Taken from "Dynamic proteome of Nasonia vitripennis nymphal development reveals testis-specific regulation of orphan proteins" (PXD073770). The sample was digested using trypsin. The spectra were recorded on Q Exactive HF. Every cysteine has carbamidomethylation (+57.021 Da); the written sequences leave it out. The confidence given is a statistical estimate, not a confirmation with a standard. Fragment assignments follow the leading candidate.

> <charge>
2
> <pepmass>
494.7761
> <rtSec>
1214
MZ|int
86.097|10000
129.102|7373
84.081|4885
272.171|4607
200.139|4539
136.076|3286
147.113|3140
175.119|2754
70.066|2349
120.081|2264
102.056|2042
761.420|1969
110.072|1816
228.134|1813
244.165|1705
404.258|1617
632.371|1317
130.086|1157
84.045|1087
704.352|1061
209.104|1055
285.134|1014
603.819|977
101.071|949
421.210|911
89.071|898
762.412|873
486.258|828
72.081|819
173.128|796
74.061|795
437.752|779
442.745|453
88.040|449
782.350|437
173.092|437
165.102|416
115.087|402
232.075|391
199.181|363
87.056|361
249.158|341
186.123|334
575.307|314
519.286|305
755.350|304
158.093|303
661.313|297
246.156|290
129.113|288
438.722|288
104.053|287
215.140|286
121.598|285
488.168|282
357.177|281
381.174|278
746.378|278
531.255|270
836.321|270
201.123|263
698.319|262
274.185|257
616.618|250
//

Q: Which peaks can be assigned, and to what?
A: 74.061: immonium T | 84.045: immonium E-18 | 84.081: immonium K-17 | 86.097: immonium L/I | 87.056: a1 | 88.040: immonium D | 102.056: immonium E | 129.102: y1-18 | 129.113: immonium R | 130.086: y1-17 | 147.113: y1 | 200.139: a2 | 228.134: b2 | 357.177: b3 | 404.258: y3 | 437.752: y7^2 | 486.258: precursor-17^2 | 519.286: y4 | 632.371: y5 | 761.420: y6

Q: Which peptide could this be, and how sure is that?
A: NLELDTRK
ID confidence: firm
Alternative assignments: n/a